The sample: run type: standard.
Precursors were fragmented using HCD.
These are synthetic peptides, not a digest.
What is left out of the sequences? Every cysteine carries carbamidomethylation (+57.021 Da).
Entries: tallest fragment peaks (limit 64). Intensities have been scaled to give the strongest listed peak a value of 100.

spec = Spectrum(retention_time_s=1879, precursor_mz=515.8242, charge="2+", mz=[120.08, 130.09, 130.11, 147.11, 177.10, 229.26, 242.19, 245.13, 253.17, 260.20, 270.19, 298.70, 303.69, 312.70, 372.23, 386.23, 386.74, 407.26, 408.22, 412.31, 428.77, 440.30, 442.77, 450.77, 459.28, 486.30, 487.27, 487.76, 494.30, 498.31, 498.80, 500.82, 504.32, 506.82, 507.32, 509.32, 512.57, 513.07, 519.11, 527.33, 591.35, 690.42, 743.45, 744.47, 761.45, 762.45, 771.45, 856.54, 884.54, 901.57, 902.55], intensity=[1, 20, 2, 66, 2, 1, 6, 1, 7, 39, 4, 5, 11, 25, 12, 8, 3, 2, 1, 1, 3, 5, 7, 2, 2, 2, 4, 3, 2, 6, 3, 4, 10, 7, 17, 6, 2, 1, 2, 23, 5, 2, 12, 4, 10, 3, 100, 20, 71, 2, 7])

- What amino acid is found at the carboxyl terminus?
  K, that is, lysine.

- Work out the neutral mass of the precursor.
  Multiplying (m/z − 1.00728) by 2 gives a neutral mass of 1029.634 Da.

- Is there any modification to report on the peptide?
  No modifications to list.

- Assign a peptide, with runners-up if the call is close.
  LRAVSPFLK, 99%

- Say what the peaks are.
  b_7 (771.45) | b_8 (884.54) | y_1 (147.11) | y_2 (260.20) | b_6(2+) (312.70) | b_5 (527.33) | a_8 (856.54) | y_1-17 (130.09) | precursor-17(2+) (507.32) | y_7-18 (743.45) | y_7-18(2+) (372.23) | b_6-18(2+) (303.69) | y_7 (761.45) | y_4 (504.32) | b_7(2+) (386.23) | b_8(2+) (442.77) | b_2-17 (253.17) | precursor-18(2+) (506.82) | y_2-18 (242.19) | b_5-18 (509.32) | y_5 (591.35) | b_4 (440.30) | b_2 (270.19) | y_8(2+) (459.28) | y_3 (407.26) | y_8-17(2+) (450.77) | y_6 (690.42) | internal PF (245.13) | imm. F (120.08) | a_4 (412.31)

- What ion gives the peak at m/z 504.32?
  That peak, m/z 504.32, is y_4: the last 4 residues (PFLK), charge 1+.

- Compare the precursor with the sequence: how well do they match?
  Error in ppm: +0.3 (calculated m/z 515.8240).